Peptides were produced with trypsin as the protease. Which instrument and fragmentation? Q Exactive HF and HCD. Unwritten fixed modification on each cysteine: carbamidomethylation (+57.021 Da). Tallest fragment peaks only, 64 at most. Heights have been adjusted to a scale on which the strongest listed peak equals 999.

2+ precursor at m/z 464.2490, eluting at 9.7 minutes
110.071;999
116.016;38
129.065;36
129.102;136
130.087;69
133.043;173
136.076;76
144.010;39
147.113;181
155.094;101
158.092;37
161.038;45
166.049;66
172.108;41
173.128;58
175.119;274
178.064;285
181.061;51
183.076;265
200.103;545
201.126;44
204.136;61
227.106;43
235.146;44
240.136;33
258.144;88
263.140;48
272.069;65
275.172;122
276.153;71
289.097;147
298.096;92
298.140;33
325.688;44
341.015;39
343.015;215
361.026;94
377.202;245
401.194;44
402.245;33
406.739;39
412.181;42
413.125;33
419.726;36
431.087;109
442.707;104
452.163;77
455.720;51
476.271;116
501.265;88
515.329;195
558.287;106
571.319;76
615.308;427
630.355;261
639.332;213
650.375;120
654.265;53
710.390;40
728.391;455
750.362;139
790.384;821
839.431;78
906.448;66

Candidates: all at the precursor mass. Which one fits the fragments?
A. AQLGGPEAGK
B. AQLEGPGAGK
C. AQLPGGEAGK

Answer: A, AQLGGPEAGK. Compare the matched b and y ions: 8 for A, 6 for B and 6 for C.

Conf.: 99%
Interpreted peaks: 200.103 (b2), 728.391 (y8), 615.308 (y7), 183.076 (b2-NH3), 147.113 (y1), 129.102 (y1-H2O), 275.172 (y3), 558.287 (y6), 258.144 (y3-NH3), 501.265 (y5), 839.431 (y9-NH3), 130.087 (y1-NH3), 204.136 (y2), 172.108 (a2), 710.390 (y8-H2O), 419.726 (y9-H2O^2), 298.140 (internal PEA)